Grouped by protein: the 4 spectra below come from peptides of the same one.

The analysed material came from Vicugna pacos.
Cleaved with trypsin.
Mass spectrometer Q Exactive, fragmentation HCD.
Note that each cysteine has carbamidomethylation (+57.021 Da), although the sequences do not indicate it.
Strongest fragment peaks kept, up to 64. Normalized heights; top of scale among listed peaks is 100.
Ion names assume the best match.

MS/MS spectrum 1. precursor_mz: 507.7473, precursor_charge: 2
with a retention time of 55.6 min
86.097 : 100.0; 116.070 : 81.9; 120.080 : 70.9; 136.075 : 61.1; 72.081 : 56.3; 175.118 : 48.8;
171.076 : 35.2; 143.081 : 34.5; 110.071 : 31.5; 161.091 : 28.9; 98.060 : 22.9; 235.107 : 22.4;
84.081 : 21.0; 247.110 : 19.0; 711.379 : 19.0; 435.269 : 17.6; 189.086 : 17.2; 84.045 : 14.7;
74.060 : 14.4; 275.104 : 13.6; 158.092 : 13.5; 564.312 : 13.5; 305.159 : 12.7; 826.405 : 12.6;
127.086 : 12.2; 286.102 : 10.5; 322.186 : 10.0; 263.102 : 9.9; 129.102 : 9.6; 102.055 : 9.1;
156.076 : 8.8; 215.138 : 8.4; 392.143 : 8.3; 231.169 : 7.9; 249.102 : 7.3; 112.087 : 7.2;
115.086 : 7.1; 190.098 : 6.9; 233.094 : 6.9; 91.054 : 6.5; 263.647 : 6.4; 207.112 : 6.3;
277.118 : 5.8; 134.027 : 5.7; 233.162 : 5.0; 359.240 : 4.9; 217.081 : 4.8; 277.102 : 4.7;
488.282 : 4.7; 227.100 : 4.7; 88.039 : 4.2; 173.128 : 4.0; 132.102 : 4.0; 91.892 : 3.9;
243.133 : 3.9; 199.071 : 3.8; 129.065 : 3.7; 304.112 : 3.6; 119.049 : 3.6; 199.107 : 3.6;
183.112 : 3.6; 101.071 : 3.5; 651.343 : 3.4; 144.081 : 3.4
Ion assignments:
y1 175.118
y2 322.186
y3 435.269
y4 564.312
y5 711.379
y6 826.405
b2 189.086
b3 304.112
y1-NH3 158.092
y2-NH3 305.159
b2-H2O 171.076
b3-H2O 286.102
a2 161.091
TD-H2O internal 199.071
Q[+0.9840]L-CO internal 215.138
TD internal 217.081
DF-CO internal 235.107
Q[+0.9840]L internal 243.133
DF internal 263.102
FQ[+0.9840] internal 277.118
DFQ[+0.9840] internal 392.143
imm. T 74.060
imm. L/I 86.097
imm. D 88.039
imm. R-NH3 112.087
imm. F 120.080
Top hit: STDFQ[+0.9840]LFR
Confidence: 0.99
Runners-up: -

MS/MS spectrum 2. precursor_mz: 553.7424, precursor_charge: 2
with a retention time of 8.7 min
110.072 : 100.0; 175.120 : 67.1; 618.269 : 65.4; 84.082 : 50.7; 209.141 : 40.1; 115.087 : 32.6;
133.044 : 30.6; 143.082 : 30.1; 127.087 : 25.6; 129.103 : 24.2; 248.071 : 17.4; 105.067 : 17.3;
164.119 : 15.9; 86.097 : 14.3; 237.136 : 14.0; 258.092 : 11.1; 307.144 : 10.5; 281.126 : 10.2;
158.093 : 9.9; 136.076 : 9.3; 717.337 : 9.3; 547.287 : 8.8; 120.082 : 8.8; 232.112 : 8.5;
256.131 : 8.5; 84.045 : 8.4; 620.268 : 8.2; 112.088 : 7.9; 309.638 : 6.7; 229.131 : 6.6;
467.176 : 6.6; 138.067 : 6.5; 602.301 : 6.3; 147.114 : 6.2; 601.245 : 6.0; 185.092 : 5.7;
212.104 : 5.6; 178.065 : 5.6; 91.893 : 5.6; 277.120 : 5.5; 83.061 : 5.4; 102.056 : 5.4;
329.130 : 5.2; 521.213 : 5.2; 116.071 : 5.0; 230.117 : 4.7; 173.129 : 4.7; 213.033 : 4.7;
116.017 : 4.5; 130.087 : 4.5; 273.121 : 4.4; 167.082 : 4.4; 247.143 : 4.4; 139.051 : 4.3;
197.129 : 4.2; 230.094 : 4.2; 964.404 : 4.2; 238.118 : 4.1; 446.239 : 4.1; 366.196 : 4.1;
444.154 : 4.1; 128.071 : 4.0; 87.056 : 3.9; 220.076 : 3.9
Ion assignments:
y1 175.120
y4 521.213
y5 618.269
y5²⁺ 309.638
y6 717.337
y8 964.404
b2 143.082
b3 230.117
y1-NH3 158.093
y2-NH3 273.121
y5-NH3 601.245
b3-H2O 212.104
a2 115.087
PCA internal 329.130
PCAD internal 444.154
imm. R-NH3 112.088
imm. C(cam) 133.044
Top hit: AASCVPCADR
Confidence: 0.90
Runners-up: -

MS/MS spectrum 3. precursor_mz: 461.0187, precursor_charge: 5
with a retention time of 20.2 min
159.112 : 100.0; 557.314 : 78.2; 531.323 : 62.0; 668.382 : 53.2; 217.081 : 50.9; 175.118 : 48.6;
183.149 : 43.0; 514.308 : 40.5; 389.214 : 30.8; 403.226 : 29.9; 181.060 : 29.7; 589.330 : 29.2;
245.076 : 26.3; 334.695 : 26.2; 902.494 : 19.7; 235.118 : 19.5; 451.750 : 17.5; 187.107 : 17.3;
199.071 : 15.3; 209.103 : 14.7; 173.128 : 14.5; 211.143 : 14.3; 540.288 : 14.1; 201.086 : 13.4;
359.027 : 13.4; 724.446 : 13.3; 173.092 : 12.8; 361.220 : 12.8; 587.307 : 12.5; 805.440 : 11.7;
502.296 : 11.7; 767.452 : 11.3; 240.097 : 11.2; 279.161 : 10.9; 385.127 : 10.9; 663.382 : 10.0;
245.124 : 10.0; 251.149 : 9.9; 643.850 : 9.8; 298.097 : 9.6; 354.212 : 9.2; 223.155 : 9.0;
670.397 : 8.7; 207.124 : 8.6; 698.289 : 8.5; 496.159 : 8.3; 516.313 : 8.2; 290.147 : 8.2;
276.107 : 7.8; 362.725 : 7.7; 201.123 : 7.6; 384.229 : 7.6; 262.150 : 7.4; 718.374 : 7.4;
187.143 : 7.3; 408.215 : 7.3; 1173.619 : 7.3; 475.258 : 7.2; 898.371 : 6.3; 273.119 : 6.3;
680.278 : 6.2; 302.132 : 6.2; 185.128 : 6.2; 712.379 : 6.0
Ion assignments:
y1 175.118
y2 262.150
y3 361.220
y5 531.323
y6 668.382
y6²⁺ 334.695
y7 805.440
y7²⁺ 403.226
y8 902.494
y8²⁺ 451.750
y11 1173.619
y11²⁺ 587.307
y12²⁺ 643.850
y13²⁺ 712.379
y13³⁺ 475.258
b2 187.107
b3 302.132
y2-NH3 245.124
a2 159.112
EA-CO internal 173.092
LA internal 185.128
ES-H2O internal 199.071
EA internal 201.086
PH-CO internal 207.124
HA internal 209.103
ES internal 217.081
HL-CO internal 223.155
PH internal 235.118
DE internal 245.076
HL internal 251.149
CH internal 298.097
SCH internal 385.127
Top hit: SVDEAESCHLAQ[+0.9840]APHHAVVSR
Confidence: 0.95
Runners-up: -

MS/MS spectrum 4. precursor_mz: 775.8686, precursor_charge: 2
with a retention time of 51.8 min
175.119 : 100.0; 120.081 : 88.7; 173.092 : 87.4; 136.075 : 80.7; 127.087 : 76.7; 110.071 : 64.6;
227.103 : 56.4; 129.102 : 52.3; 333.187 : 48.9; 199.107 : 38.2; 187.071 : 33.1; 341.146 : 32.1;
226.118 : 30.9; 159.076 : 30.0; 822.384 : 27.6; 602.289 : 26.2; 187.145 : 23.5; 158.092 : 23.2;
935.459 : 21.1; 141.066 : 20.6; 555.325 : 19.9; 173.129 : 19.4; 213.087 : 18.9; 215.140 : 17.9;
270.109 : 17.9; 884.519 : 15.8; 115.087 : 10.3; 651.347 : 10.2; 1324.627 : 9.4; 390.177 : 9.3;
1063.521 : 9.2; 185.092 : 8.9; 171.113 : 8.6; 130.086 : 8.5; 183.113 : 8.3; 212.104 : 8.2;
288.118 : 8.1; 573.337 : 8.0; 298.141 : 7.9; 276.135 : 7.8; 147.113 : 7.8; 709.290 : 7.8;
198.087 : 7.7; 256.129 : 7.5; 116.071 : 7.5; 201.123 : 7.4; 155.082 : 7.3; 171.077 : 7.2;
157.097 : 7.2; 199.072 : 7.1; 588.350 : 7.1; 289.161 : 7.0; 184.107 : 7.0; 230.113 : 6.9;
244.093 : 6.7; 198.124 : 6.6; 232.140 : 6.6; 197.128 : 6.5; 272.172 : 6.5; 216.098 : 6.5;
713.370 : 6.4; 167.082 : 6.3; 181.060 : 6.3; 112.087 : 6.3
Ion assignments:
y1 175.119
y3 333.187
y6 709.290
y7 822.384
y8 935.459
y9 1063.521
y11 1324.627
b2 227.103
b3 341.146
y1-NH3 158.092
a2 199.107
NFQ internal 390.177
imm. R-NH3 112.087
imm. F 120.081
Top hit: PENFQLLCTDGTR
Confidence: 0.99
Runners-up: -

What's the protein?
Serotransferrin (LOC102544452, A0ABM5CQ71).

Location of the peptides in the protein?
AASCVPCADR (173-182), STDFQLFR (302-309), PENFQLLCTDGTR (584-596), SVDEAESCHLAQAPHHAVVSR (598-618).

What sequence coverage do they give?
Sequence coverage: 52/707 residues, 7%.